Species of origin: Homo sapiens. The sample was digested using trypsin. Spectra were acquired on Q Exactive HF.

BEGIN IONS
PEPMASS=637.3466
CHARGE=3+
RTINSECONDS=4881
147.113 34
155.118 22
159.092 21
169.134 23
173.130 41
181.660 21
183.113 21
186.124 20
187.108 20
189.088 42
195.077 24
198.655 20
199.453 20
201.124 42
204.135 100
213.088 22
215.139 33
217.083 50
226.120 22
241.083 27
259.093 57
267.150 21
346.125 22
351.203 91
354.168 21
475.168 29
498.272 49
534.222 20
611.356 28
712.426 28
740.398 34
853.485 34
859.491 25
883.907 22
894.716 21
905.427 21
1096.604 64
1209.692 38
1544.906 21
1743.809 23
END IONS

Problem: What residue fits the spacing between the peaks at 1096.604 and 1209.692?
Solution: Gap of 113.088 observed, consistent with residue mass 113.084 for leucine or isoleucine (L/I).

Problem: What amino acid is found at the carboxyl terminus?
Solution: The residue is lysine (K).

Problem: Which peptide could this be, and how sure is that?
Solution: LSEEELLDKLEIFFGK [0.99]

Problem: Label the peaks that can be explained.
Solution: y1 (147.113); a2 (173.130); b2-H2O (183.113); y2-H2O (186.124); y2-NH3 (187.108); internal SE-CO (189.088); b2 (201.124); y2 (204.135); internal SE (217.083); internal EE-H2O (241.083); internal EE (259.093); internal SEE (346.125); y3 (351.203); internal SEEE (475.168); y4 (498.272); y5 (611.356); y6 (740.398); y7 (853.485); y9 (1096.604); y10 (1209.692)

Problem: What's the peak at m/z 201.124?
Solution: The identity of the m/z 201.124 peak is b2: the first 2 residues (LS), charge 1+.

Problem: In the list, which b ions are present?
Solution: b2.